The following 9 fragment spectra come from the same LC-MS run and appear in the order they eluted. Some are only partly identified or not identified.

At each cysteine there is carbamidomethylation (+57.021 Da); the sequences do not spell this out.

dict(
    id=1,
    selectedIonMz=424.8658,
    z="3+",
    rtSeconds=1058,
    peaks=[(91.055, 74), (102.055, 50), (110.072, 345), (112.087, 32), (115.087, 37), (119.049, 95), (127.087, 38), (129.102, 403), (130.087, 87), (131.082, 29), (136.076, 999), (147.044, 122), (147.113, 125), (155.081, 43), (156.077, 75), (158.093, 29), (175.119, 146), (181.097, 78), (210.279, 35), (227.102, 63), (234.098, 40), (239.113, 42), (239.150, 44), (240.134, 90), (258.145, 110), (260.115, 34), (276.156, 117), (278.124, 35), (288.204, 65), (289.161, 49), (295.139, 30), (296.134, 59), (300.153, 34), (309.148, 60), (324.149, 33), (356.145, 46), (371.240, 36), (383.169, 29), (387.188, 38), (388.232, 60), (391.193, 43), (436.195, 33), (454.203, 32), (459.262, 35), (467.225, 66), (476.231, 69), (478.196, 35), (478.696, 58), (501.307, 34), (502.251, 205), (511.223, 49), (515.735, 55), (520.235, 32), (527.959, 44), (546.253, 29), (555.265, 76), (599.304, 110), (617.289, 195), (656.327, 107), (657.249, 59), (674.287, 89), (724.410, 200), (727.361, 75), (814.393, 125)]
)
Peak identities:
102.06	Imm-E
110.07	Imm-H
127.09	int. GP-28
129.10	y1-18
130.09	y1-17
136.08	Imm-Y
147.11	y1
155.08	int. GP
227.10	int. PE
239.11	int. TH
258.15	y2-18
276.16	y2
278.12	int. GTH-18
296.13	int. GTH
300.15	y5^2
356.15	int. PEE
383.17	int. GTHS
387.19	y3-18
467.23	y9-18^2
476.23	y9^2
502.25	y4
546.25	y11-18^2
555.27	y11^2
599.30	y5
656.33	y6
674.29	b7
727.36	y7
814.39	y8
Interpretation: YGTHSAGPPEEK 0.99

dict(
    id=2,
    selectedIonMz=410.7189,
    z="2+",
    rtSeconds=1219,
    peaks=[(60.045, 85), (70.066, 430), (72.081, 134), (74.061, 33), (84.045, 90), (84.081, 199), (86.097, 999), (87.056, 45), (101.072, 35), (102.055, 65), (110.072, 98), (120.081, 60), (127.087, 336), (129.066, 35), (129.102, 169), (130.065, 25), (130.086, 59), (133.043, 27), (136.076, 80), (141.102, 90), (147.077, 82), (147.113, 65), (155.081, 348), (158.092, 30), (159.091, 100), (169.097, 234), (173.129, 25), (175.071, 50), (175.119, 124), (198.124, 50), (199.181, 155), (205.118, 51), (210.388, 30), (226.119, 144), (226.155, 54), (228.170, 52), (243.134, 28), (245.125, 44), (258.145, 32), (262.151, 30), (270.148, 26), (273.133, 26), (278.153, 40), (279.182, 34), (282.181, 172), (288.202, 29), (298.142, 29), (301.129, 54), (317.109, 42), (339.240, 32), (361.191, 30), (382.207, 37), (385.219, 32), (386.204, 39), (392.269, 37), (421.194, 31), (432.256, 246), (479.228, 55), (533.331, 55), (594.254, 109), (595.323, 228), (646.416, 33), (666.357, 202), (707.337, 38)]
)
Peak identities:
60.05	Imm-S
70.07	Imm-P
86.10	Imm-L/I
127.09	a2
136.08	Imm-Y
141.10	int. PA-28
155.08	b2
158.09	y1-17
169.10	int. PA
175.12	y1
198.12	a3
226.12	b3
245.13	y2-17
258.15	int. GLS
262.15	y2
382.21	y7^2
432.26	y4
595.32	y5
666.36	y6
Interpretation: GPAYGLSR 0.90

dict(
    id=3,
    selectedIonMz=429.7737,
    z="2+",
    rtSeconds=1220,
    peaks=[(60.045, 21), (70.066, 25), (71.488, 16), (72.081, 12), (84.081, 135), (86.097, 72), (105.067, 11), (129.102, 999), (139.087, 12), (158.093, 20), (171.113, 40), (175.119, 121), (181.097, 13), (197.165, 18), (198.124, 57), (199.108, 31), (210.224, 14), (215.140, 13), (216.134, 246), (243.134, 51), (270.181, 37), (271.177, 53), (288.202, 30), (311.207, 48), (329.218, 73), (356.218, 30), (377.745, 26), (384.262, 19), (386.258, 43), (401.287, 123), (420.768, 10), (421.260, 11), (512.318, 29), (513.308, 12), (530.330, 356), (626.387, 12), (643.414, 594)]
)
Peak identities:
60.05	a1
84.08	Imm-K-17
86.10	Imm-L/I
158.09	y1-17
175.12	y1
198.12	b2-18
199.11	b2-17
215.14	int. IE-28
216.13	b2
243.13	int. IE
271.18	y2-17
288.20	y2
311.21	b3-18
329.22	b3
356.22	int. IEI
377.75	y6-17^2
384.26	y3-17
386.26	y6^2
401.29	y3
420.77	p-18^2
421.26	p-17^2
512.32	y4-18
513.31	y4-17
530.33	y4
626.39	y5-17
643.41	y5
Interpretation: SKIEILR 0.99

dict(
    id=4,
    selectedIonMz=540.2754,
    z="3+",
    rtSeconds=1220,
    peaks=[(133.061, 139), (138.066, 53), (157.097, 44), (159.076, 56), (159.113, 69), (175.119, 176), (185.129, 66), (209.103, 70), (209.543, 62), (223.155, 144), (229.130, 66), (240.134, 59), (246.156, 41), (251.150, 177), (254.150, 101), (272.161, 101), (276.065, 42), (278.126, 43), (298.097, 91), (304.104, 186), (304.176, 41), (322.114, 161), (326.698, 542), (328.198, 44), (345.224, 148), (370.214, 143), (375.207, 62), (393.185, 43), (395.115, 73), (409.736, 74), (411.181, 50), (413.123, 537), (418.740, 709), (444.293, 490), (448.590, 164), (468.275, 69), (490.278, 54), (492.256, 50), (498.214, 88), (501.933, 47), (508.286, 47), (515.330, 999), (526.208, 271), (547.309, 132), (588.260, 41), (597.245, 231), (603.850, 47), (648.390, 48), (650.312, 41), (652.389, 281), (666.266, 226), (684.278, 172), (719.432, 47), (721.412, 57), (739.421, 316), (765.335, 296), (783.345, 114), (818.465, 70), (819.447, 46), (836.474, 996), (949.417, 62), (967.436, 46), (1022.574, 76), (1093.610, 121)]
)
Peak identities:
159.08	int. AS
175.12	y1
185.13	int. LA
209.10	int. HA
223.16	int. HL-28
229.13	y2-17
246.16	y2
251.15	int. HL
254.15	int. LAS-18
272.16	int. LAS
276.07	b2
298.10	int. CH
326.70	y6^2
328.20	y3-17
345.22	y3
370.21	y7^2
393.19	int. PSHA
395.12	b3-18
409.74	y8-18^2
411.18	int. CHL
413.12	b3
418.74	y8^2
444.29	y4
448.59	y13^3
468.28	y9^2
492.26	int. PSHAV
498.21	a4
501.93	y14^3
515.33	y5
526.21	b4
547.31	y11^2
597.25	b5
603.85	y12^2
652.39	y6
666.27	b6-18
684.28	b6
721.41	y7-18
739.42	y7
765.34	b7-18
783.35	b7
818.47	y8-18
819.45	y8-17
836.47	y8
949.42	b9-18
967.44	b9
1022.57	y10
1093.61	y11
Interpretation: DCHLASVPSHAVVAR 0.99

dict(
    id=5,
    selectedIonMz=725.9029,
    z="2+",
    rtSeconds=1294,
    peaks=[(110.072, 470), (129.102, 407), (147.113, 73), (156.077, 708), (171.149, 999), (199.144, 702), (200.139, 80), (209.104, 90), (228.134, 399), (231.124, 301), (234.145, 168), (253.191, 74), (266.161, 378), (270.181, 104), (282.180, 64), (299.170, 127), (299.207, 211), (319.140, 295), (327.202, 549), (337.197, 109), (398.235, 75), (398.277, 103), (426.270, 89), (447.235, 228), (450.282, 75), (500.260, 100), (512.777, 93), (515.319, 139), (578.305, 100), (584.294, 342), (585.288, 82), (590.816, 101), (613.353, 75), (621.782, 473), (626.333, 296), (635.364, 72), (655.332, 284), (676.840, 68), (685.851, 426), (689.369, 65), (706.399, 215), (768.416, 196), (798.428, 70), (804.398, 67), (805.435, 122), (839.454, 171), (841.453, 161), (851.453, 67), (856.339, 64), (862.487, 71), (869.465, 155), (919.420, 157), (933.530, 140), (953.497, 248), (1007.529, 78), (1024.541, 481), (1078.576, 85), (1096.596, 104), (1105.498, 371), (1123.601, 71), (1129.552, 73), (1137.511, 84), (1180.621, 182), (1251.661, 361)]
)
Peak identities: no ion series assigned
Interpretation: no peptide assigned
Several fragments fit a peptide of similar m/z: VVAGVANALAHKYH (2+, m/z 725.40): y1 156.08, b2 199.14, b3 270.18, y2 319.14, b4 327.20, b5 426.27, y3 447.24, y4 584.29, y5 655.33, y6 768.42, y7 839.45, y8 953.50, y10 1123.60, y11 1180.62, y12 1251.66

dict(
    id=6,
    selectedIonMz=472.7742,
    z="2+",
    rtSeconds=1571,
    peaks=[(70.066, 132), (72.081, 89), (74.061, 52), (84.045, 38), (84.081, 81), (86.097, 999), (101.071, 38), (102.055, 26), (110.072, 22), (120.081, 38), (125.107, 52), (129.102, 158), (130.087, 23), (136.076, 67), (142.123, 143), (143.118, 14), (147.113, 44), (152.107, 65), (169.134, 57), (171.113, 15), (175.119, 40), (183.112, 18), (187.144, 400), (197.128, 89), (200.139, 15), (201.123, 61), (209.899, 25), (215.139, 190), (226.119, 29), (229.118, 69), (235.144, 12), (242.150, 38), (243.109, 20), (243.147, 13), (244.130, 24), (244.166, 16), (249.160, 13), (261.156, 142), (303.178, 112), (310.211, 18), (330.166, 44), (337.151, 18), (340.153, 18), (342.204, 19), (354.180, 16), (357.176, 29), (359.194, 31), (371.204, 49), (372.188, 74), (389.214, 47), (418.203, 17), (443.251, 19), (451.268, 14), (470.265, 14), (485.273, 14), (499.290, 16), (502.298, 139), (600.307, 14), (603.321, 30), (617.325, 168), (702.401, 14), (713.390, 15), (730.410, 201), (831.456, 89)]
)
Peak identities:
74.06	Imm-T
84.05	Imm-Q-17
84.08	Imm-K-17
86.10	Imm-L/I
101.07	Imm-Q
129.10	y1-18
130.09	y1-17
147.11	y1
187.14	a2
197.13	b2-18
201.12	int. LD-28
215.14	b2
229.12	int. LD
242.15	int. LQ
243.11	int. QN
243.15	y2-18
244.13	y2-17
261.16	y2
310.21	b3-18
330.17	int. TLD
342.20	int. LDL
357.18	int. DLQ
371.20	y3-18
372.19	y3-17
389.21	y3
443.25	b4
485.27	y4-17
502.30	y4
617.33	y5
713.39	y6-17
730.41	y6
831.46	y7
Interpretation: LTLDLQNK 0.99

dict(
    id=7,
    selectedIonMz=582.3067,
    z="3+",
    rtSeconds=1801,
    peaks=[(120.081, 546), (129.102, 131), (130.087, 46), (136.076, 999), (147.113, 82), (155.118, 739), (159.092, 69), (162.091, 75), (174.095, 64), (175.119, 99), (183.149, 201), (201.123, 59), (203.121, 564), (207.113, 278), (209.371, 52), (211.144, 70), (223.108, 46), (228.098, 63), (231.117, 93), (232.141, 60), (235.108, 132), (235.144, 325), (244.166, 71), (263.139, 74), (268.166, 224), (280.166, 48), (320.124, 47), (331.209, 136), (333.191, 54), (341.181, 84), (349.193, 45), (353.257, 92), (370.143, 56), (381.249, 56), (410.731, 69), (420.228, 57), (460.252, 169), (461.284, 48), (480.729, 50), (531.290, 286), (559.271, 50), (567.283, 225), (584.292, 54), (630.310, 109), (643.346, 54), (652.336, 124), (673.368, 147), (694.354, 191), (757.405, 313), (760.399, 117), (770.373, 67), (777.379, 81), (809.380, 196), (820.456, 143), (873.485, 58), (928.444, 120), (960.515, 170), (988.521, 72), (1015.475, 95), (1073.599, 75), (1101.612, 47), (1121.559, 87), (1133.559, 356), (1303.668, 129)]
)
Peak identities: no ion series assigned
Interpretation: unidentified

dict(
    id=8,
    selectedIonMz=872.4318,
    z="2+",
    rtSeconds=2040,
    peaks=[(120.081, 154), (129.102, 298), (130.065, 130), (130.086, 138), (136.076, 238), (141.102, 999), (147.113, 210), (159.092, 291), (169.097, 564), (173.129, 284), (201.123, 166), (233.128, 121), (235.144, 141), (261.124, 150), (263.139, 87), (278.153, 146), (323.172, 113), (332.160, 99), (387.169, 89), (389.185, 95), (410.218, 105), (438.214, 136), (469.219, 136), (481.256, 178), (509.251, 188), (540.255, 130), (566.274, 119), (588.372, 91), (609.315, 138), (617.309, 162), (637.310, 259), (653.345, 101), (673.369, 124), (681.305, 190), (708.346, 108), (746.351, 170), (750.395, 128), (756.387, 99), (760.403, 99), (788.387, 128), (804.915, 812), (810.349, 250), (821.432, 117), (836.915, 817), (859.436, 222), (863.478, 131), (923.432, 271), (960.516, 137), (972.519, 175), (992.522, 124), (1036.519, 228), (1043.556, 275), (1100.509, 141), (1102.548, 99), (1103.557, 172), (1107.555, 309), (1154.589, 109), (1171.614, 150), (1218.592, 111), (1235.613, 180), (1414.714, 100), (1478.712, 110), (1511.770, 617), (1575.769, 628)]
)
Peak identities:
129.10	y1-18
130.09	y1-17
141.10	a2
147.11	y1
159.09	Imm-W
169.10	b2
261.12	y2-17
278.15	y2
323.17	b4
389.19	y3-17
438.21	int. PPGW
469.22	int. PGWQ
481.26	a5
509.25	b5
540.26	int. PGWQA
566.27	int. PPGWQ
609.32	a6
617.31	y5-64
637.31	b6
653.35	int. PGWQAL
681.31	y5
708.35	b7
746.35	y6-64
756.39	y13-64^2
788.39	y13^2
804.92	y14-64^2
810.35	y6
821.43	b8
836.92	y14^2
859.44	y7-64
923.43	y7
972.52	y8-64
1036.52	y8
1043.56	y9-64
1107.56	y9
1171.61	y10-64
1218.59	y10-17
1235.61	y10
1414.71	y12-64
1478.71	y12
1511.77	y13-64
1575.77	y13
Interpretation: APPGWQALLEM[Oxidation]QQMK 0.99

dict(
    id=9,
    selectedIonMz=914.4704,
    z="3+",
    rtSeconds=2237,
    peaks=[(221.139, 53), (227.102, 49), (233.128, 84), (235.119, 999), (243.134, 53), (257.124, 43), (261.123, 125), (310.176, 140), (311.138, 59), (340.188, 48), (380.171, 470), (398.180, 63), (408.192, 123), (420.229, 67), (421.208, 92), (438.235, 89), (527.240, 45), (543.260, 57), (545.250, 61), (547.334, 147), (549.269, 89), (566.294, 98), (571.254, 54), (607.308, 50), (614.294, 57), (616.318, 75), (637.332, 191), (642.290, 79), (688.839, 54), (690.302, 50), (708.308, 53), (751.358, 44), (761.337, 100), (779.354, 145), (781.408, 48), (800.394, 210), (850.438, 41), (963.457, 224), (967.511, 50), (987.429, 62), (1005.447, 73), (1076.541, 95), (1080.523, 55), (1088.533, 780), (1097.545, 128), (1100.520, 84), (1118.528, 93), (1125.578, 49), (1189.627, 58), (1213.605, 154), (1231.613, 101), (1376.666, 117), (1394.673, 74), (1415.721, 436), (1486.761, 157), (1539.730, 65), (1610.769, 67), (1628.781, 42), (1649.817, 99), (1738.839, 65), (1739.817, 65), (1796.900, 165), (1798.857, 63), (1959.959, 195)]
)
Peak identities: no ion series assigned
Interpretation: no reliable match

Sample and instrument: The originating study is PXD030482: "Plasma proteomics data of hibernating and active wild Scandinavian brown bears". The analysed material came from Ursus arctos arctos. The sample was digested using trypsin. The measurements used Q Exactive HF as the mass spectrometer and HCD for fragmentation.